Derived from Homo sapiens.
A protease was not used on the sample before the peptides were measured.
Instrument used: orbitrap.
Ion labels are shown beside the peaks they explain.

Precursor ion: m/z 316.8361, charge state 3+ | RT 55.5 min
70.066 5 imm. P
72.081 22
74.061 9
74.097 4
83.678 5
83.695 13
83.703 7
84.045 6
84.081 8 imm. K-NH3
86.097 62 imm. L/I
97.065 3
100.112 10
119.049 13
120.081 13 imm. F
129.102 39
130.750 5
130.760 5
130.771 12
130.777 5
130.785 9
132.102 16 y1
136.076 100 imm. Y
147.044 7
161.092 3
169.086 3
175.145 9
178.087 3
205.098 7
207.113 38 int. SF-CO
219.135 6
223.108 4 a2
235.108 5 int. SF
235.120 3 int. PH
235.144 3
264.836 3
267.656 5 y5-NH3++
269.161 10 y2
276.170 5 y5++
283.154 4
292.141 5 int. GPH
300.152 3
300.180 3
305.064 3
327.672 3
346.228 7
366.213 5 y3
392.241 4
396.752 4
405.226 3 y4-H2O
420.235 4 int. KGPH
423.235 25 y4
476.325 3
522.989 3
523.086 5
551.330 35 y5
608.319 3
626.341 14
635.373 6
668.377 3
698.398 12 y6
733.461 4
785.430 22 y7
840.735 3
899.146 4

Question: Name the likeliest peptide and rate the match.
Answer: YSFKGPHL
Posterior probability: 99%
Also possible: none

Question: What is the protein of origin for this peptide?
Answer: Protein ERGIC-53 (LMAN1, P49257), residues 50 to 57.

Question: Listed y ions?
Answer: y1, y2, y3, y4, y5, y6 and y7.

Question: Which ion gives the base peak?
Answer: What appears at m/z 136.076 is imm. Y, namely the immonium ion of tyrosine.